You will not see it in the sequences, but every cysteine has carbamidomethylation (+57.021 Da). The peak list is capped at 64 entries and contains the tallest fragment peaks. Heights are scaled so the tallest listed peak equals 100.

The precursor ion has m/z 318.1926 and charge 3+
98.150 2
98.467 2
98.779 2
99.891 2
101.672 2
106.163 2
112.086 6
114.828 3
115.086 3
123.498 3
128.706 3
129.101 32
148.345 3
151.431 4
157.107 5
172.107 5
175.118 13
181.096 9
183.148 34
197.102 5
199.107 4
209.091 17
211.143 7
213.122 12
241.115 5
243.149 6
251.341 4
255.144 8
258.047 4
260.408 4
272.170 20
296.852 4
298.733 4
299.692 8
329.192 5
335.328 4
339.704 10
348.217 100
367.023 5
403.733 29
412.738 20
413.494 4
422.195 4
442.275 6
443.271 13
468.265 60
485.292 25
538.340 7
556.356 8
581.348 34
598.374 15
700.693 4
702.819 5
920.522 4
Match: KEPIGRPR
Confidence in the match: 99%
Modifications: none
Formula: C41H73N15O11
Theoretical neutral mass: 951.5614 Da
Share of listed intensity explained: 67%
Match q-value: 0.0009
Organism: Flavobacterium johnsoniae
Observed mass: 951.556 Da
Termini: one end was not made by the enzyme
Order not fixed by the main ion series: G5-R6
Peak labels: 112.086 [imm. R-NH3]; 157.107 [y1-H2O]; 175.118 [y1]; 183.148 [internal-PI-CO]; 211.143 [internal-PI]; 241.115 [b2-NH3]; 243.149 [y4++]; 255.144 [y2-NH3]; 272.170 [y2]; 299.692 [y5++]; 339.704 [y6-NH3++]; 348.217 [y6++]; 403.733 [y7-H2O++]; 412.738 [y7++]; 468.265 [y4-NH3]; 485.292 [y4]; 581.348 [y5-NH3]; 598.374 [y5]

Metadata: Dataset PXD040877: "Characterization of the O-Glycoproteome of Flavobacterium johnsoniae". The analysed material came from Flavobacterium johnsoniae UW101. Conditions of this sample: strain: UW101; material: soluble fraction; extract: SDS-PAGE gel bands, trypsin digest. The digesting enzyme was trypsin. Note that the instrument was Orbitrap Fusion Lumos.